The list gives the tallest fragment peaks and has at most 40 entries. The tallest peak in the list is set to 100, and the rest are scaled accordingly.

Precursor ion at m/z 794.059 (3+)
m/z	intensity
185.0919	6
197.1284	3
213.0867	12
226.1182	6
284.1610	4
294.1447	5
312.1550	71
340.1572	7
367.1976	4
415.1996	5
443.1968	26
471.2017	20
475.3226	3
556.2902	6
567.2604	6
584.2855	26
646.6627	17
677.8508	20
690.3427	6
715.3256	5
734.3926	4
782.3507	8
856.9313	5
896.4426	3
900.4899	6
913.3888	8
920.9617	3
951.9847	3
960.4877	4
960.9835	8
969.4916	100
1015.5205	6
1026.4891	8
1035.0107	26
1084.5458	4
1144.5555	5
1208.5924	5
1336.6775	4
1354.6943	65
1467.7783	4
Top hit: DPVMPQNMIPLEDSNSHSLKK (prob. 99%)
Modifications: none; Elemental formula: C101H166N28O34S2; Theoretical neutral mass: 2379.1563 Da; Intensity explained: 88%; Stretches of unproven order: D1-P2, P10-L11, S14-H17, S18-K21
Marked peaks:
185.0919	6	a2
197.1284	3	PV internal
213.0867	12	b2
226.1182	6	PQ internal
284.1610	4	a3
294.1447	5	b3-H2O
312.1550	71	b3
340.1572	7	n/a
367.1976	4	n/a
415.1996	5	a4
443.1968	26	b4
471.2017	20	MPQN internal
475.3226	3	y4
556.2902	6	n/a
567.2604	6	n/a
584.2855	26	PQNMI internal
646.6627	17	n/a
677.8508	20	y12 2+
690.3427	6	y18 3+
715.3256	5	n/a
734.3926	4	y13 2+
782.3507	8	b7
856.9313	5	y15 2+
896.4426	3	n/a
900.4899	6	y8
913.3888	8	b8
920.9617	3	y16 2+
951.9847	3	n/a
960.4877	4	y17-H2O 2+
960.9835	8	y17-NH3 2+
969.4916	100	y17 2+
1015.5205	6	y9
1026.4891	8	n/a
1035.0107	26	y18 2+
1084.5458	4	y19 2+
1144.5555	5	y10
1208.5924	5	n/a
1336.6775	4	y12-H2O
1354.6943	65	y12
1467.7783	4	y13

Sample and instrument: Sample details: run type: standard. Frag. method: HCD. Origin: chemical peptide synthesis.